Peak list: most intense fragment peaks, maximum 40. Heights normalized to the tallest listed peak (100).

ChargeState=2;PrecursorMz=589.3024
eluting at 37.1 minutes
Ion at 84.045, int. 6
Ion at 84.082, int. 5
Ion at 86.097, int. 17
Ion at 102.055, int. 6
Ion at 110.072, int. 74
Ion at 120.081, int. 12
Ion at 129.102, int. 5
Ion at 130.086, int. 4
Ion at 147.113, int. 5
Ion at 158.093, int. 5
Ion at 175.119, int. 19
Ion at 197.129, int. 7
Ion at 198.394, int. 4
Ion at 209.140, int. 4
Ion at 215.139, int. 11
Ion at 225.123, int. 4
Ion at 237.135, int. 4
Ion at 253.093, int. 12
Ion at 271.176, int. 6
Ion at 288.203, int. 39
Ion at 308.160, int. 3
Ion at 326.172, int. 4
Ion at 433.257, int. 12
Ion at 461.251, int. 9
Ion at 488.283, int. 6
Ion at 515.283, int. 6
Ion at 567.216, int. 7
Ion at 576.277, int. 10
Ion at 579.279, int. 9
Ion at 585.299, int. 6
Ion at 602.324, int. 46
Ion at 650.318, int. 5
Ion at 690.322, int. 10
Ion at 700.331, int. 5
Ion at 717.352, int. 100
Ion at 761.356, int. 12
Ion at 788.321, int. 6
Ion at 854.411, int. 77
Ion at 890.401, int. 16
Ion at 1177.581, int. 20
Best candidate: (-17.03)-QLVHDNAELR (99%)
PTMs: cyclisation to pyroglutamate on the N-terminus
Formula: C50H80N16O17
Monoisotopic mass: 1176.5887 Da
Bonds covered: 8 of 9
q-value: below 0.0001
Order not fixed by the main ion series: Q1-L2
Peaks accounted for: 175.12 -> y_1, 288.20 -> y_2, 488.28 -> y_4, 602.32 -> y_5, 717.35 -> y_6, 854.41 -> y_7, 225.12 -> b_2, 461.25 -> b_4, 576.28 -> b_5, 690.32 -> b_6, 761.36 -> b_7, 890.40 -> b_8, 158.09 -> y_1-NH3, 271.18 -> y_2-NH3, 585.30 -> y_5-NH3, 700.33 -> y_6-NH3, 84.05 -> a_1, 197.13 -> a_2, 433.26 -> a_4, 209.14 -> int(VH-CO), 237.14 -> int(VH), 253.09 -> int(HD), 86.10 -> imm L/I, 102.06 -> imm E, 110.07 -> imm H

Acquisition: The sample was obtained from Schistosoma mansoni. Recorded for this sample: material: esophageal fragment; time: adult, 45 days after mouse infection. Digestion: trypsin.